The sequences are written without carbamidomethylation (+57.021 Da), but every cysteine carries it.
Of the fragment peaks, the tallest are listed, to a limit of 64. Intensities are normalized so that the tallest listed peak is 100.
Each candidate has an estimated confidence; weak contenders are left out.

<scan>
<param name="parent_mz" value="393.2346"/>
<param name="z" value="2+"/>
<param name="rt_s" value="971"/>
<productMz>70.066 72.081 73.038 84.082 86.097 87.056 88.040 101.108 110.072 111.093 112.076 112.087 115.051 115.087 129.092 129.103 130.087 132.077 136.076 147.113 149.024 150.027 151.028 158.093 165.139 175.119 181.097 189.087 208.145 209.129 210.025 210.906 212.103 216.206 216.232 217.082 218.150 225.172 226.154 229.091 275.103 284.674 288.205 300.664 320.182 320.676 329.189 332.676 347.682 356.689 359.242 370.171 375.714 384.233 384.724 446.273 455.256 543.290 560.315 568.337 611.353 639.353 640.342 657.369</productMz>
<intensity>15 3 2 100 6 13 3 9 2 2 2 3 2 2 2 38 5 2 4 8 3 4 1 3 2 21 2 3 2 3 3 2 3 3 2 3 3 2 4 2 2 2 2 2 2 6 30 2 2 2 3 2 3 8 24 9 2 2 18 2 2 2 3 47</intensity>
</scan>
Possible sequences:
1. KPNSAIR [50%]
2. KPNSALR [50%]
I/L variants: identical fragment masses.
Precursor neutral mass: 784.455 Da
Peak annotations for the leading candidate: 70.066 -> P immonium, 84.082 -> K-NH3 immonium, 86.097 -> L/I immonium, 87.056 -> N immonium, 101.108 -> a1, 112.087 -> R-NH3 immonium, 158.093 -> y1-NH3, 175.119 -> y1, 208.145 -> b2-H2O, 209.129 -> b2-NH3, 212.103 -> int PN, 226.154 -> b2, 288.205 -> y2, 320.182 -> y6-H2O++, 320.676 -> y6-NH3++, 329.189 -> y6++, 359.242 -> y3, 370.171 -> int PNSA, 384.233 -> parent-H2O++, 384.724 -> parent-NH3++, 446.273 -> y4, 543.290 -> y5-NH3, 560.315 -> y5, 611.353 -> b6, 639.353 -> y6-H2O, 640.342 -> y6-NH3, 657.369 -> y6

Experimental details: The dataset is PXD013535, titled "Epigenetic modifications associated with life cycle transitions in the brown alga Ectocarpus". This one is from Ectocarpus siliculosus. Experimental condition: strain: Ec32; material: histones from isolated nuclei; extract: acid-extracted histones, SDS-PAGE gel band, protease digest. The proteins had been digested by trypsin. The instrument in this experiment was Q Exactive HF-X; ions were fragmented by HCD.